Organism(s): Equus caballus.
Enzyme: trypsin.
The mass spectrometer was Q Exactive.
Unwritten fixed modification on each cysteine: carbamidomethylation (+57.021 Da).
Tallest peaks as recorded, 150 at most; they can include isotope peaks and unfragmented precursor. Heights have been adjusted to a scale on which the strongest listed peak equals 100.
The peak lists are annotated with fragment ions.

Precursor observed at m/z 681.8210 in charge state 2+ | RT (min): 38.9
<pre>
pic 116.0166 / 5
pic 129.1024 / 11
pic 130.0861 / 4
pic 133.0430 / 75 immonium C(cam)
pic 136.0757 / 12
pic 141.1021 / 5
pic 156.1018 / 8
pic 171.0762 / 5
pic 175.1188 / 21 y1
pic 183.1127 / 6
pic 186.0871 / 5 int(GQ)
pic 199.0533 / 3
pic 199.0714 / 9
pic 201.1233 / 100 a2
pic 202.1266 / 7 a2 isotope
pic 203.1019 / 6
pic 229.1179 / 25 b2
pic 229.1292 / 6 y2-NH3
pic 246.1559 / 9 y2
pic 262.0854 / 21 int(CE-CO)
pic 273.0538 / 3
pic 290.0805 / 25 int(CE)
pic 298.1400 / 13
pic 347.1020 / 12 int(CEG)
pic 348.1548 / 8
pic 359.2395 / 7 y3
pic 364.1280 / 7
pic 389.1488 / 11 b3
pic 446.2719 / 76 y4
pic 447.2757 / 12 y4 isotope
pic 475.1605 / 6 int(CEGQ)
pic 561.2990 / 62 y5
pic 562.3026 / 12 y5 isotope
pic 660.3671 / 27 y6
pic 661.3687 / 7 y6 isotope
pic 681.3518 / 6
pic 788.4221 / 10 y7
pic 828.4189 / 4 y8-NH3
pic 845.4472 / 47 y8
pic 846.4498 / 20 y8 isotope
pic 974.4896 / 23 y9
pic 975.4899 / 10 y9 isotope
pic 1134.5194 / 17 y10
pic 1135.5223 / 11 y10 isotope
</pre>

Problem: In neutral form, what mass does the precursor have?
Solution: In daltons, 1361.627, from (m/z − 1.00728) × 2.

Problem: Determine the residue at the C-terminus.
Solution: R, that is, arginine.

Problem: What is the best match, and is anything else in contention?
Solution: DICEGQVN[Deamidated]SLAR (confidence 0.99)

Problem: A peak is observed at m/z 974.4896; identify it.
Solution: The signal at m/z 974.4896 corresponds to y9, namely the last 9 residues (EGQVNSLAR), charge 1+.

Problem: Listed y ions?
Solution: y1, y2, y3, y4, y5, y6, y7, y8, y9 and y10.

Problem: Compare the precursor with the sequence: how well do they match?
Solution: The mass error is +2.1 ppm, as the calculated m/z is 681.8195.